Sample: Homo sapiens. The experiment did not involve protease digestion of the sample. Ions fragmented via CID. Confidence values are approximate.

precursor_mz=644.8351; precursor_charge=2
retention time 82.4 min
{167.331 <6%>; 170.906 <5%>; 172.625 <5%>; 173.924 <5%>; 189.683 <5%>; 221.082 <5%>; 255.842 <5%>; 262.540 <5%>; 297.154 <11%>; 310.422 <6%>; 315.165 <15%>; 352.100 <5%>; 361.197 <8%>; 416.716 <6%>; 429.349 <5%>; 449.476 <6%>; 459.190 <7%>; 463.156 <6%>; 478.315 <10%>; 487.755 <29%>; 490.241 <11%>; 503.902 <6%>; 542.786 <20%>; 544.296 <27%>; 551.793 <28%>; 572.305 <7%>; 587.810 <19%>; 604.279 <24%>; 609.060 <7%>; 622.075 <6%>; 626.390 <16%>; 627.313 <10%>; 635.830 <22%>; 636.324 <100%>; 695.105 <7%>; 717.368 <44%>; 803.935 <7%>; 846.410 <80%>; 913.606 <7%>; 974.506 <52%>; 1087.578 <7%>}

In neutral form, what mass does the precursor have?
M = (m/z − 1.00728) × 2 = 1287.656 Da.

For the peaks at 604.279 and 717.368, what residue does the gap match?
The observed gap, 113.089, agrees with the residue mass of leucine or isoleucine (L/I), 113.084.

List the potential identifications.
{"NSIKELNERW": "99%"}

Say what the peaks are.
636.324	precursor-NH3++
846.410	y6
974.506	y7
717.368	y5
487.755	y7++
544.296	y8++
604.279	y4
635.830	precursor-H2O++
542.786	b9++
587.810	y9++
315.165	b3
297.154	b3-H2O
490.241	y3
361.197	y2
572.305	b5
1087.578	y8

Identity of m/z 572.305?
The peak at m/z 572.305 comes from b5, that is, the first 5 residues (NSIKE), charge 1+.

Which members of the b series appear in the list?
b3, b5 and b9.

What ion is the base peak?
mz=636.324; ion=precursor-NH3++; description=the whole peptide after loss of ammonia

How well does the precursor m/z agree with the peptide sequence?
Against the calculated m/z of 644.8359, the error is -1.2 ppm.